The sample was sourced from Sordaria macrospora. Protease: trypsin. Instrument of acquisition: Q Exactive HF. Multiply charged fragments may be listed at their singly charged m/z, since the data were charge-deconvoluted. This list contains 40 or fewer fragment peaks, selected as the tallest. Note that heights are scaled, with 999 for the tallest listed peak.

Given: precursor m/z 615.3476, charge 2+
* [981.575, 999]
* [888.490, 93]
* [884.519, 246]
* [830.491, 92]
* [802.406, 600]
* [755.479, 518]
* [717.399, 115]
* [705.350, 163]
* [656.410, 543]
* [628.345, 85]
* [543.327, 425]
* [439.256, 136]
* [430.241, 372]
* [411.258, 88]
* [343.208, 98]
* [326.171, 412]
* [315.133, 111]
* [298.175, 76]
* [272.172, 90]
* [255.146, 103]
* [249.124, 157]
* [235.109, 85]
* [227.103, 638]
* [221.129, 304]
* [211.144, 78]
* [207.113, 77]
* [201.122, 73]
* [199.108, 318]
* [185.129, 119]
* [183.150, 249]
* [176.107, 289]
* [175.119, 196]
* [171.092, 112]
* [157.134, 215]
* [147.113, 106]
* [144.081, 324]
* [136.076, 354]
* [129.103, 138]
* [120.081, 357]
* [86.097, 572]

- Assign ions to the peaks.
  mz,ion
175.119,y1
272.172,y2
343.208,y3
430.241,y4
543.327,y5
656.410,y6
755.479,y7
884.519,y8
981.575,y9
249.124,b2
255.146,y2-NH3
221.129,a2
199.108,internal TP
201.122,internal LS
227.103,internal PE
326.171,internal PEV
439.256,internal PEVL
86.097,immonium L/I
120.081,immonium F

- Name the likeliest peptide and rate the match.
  {"FTPEVLLSAPR": "firm"}